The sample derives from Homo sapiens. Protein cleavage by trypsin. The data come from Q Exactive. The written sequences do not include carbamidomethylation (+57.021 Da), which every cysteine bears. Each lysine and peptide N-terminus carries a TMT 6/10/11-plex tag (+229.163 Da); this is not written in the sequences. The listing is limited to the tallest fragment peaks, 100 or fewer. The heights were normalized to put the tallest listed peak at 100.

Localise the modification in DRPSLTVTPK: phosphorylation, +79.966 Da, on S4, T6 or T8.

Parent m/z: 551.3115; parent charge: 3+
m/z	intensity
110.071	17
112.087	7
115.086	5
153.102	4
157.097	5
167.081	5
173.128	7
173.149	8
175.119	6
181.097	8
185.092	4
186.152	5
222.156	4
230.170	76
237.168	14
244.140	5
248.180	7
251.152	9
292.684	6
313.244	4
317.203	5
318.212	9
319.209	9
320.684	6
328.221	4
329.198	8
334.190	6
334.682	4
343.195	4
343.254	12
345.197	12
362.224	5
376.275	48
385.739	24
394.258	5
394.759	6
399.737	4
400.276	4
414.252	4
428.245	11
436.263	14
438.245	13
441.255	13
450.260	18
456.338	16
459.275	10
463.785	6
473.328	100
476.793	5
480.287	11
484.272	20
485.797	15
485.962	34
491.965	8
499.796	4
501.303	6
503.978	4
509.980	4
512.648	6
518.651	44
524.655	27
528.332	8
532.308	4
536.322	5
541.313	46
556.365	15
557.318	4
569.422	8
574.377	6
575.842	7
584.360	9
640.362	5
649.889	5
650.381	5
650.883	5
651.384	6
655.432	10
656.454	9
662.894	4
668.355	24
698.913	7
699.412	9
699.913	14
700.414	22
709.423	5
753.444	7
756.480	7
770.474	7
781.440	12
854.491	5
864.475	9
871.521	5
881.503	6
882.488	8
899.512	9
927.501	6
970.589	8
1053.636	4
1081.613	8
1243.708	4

When tested against b6^2+ at 450.260, b7^2+ at 499.796 and b6 at 899.512, the placement at T8 holds and the placement at T6 does not. Ion evidence (b5^2+ at 399.737, b6^2+ at 450.260 and b6 at 899.512) fits T8, not S4. The modification resides on T8; written in full, DRPSLTVT[+79.9663]PK.

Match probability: 99%
Annotated peaks: {"imm. R-17": 112.09, "internal PS-28": 157.10, "internal PS-18": 167.08, "internal PS": 185.09, "tag ion": 230.17, "y2^2+": 237.17, "b2^2+": 251.15, "a1": 317.20, "y4-98^2+": 328.22, "b4-18^2+": 334.19, "b4-17^2+": 334.68, "b4^2+": 343.20, "b1": 345.20, "y1": 376.28, "b5^2+": 399.74, "b6-18^2+": 441.26, "b6^2+": 450.26, "y2": 473.33, "y6^2+": 484.27, "b7^2+": 499.80, "b2": 501.30, "parent-98^3+": 518.65, "b8-98^2+": 541.31, "y3-98": 556.37, "y4-98": 655.43, "b4-17": 668.36, "y5-98": 756.48, "b5-17": 781.44, "a6": 871.52, "b6-18": 881.50, "b6-17": 882.49, "b6": 899.51, "b8-98": 1081.61}